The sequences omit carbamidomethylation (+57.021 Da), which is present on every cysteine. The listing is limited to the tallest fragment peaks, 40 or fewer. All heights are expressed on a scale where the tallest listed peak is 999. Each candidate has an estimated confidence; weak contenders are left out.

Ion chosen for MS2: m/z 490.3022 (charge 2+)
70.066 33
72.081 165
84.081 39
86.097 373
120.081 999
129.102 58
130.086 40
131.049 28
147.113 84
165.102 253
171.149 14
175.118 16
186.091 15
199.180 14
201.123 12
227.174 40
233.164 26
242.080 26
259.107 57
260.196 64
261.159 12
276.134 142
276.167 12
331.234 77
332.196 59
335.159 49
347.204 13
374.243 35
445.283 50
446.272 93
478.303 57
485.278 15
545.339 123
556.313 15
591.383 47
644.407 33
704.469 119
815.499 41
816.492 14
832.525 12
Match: FQLLFALK (confidence 0.99)
Chemical formula: C50H78N10O10; Calculated monoisotopic mass: 978.5902 Da; Mass error: -0.4 ppm; Explained intensity: 73%; Observed mass: 978.590 Da
Fragment annotation:
m/z 120.081: imm. F
m/z 86.097: imm. L/I
m/z 276.134: b2
m/z 704.469: y6
m/z 147.113: y1
m/z 331.234: y3
m/z 260.196: y2
m/z 332.196: internal LFA
m/z 129.102: y1-H2O
m/z 259.107: b2-NH3
m/z 478.303: y4
m/z 445.283: internal LLFA
m/z 591.383: y5
m/z 815.499: y7-NH3
m/z 130.086: y1-NH3
m/z 227.174: internal LL
m/z 84.081: imm. K-NH3
m/z 374.243: internal LLF
m/z 233.164: internal LF-CO
m/z 485.278: b4-NH3
m/z 199.180: internal LL-CO
m/z 261.159: internal LF
m/z 832.525: y7

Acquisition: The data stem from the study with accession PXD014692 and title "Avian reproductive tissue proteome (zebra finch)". Sample from Taeniopygia guttata. The study characterises the germline-restricted chromosome (GRC) of the zebra finch and tests whether GRC-linked gene paralogs are translated. Testes from seven males and ovaries from two females were analysed by gel-fractionated shotgun proteomics, searching for peptides specific to GRC-linked versus autosomal paralogs. Gonads dounced in RIPA buffer, 150 µg protein run on NuPAGE gel, 4 molecular-weight fractions per sample, in-gel trypsin digestion, StageTip desalting; EASY-nLC 1200 C18 215-min gradient, Q Exactive HF Top20 DDA, MaxQuant LFQ. Sample details: run type: fraction series; extract: RIPA buffer protein extract, SDS-PAGE in-gel tryptic digest. The peptides come from proteins digested with trypsin. Note that fragmentation was by HCD.